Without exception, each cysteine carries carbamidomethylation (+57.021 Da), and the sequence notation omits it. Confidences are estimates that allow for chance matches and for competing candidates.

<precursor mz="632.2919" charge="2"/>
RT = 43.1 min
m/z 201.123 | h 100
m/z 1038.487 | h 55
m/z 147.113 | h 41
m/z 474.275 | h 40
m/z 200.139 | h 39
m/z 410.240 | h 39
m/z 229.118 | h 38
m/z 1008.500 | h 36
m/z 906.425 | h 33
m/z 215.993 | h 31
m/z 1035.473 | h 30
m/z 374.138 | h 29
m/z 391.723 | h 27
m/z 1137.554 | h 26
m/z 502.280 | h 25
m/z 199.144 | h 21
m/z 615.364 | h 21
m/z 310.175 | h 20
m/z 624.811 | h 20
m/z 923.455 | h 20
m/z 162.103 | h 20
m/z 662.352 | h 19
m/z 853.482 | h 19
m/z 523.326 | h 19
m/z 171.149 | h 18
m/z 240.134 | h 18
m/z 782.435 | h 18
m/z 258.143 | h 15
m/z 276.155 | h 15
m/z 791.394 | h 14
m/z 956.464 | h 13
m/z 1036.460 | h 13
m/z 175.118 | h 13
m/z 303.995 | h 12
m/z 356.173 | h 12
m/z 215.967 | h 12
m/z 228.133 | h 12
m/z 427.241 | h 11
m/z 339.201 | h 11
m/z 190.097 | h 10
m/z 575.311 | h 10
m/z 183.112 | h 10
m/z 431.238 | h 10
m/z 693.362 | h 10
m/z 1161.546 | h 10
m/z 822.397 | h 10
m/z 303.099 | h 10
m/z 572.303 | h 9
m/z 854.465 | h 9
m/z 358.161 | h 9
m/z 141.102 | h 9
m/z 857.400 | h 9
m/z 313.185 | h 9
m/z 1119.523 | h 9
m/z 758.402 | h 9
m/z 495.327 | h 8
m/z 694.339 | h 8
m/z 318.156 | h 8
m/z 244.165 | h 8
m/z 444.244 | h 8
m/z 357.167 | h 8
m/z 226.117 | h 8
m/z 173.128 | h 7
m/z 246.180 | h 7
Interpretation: DLEDESTPMVK (near certain)
Mods: none
Elemental formula: C52H86N12O22S
Error: -0.6 ppm
Matched intensity: 28%
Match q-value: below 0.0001
Protein: Endoplasmic reticulum transmembrane helix translocase (ATP13A1, F1MYA8)
Protein positions: 935-945
Neutral mass: 1262.569 Da
Peak assignments:
y1	147.113
y2	246.180
y4	474.275
y6	662.352
y7	791.394
y8	906.425
y9	1035.473
b2	229.118
b3	358.161
a2	201.123

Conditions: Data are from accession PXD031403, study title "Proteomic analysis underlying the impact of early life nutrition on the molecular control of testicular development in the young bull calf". The analysed material came from Bos taurus. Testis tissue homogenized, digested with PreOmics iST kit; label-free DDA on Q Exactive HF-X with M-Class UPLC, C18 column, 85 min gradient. Recorded for this sample: material: testes parenchyma. The protease here was trypsin. MS/MS fragmentation: HCD.